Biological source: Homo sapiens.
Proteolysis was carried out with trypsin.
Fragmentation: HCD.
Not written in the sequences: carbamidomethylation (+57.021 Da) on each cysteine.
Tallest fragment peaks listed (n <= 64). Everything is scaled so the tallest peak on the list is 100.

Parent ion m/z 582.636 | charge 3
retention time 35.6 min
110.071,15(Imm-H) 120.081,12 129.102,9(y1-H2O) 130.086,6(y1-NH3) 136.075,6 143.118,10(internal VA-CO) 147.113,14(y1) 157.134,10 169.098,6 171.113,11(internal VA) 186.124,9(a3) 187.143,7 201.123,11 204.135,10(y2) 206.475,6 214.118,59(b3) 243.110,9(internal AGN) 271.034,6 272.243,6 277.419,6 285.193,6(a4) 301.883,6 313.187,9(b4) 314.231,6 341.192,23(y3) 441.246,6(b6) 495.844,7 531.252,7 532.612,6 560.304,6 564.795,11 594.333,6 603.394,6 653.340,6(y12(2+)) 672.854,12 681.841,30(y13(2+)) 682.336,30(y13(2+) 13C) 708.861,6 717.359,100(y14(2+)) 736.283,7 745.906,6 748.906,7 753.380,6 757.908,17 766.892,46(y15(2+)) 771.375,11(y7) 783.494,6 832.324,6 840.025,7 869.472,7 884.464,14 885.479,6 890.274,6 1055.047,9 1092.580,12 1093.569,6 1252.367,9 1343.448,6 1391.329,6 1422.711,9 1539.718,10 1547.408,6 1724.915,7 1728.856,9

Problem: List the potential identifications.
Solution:
#1 GGVVAGNVAHILDSN[Deamidated]HGK (90%)
#2 GGVVAGN[Deamidated]VAHILDSNHGK (10%)
Too few site-determining ions to place the modification firmly.

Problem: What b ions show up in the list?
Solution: b3, b4 and b6.

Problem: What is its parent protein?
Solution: Superkiller complex protein 3 (SKIC3, Q6PGP7), residues 1213 to 1230.

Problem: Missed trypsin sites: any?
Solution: The peptide contains none.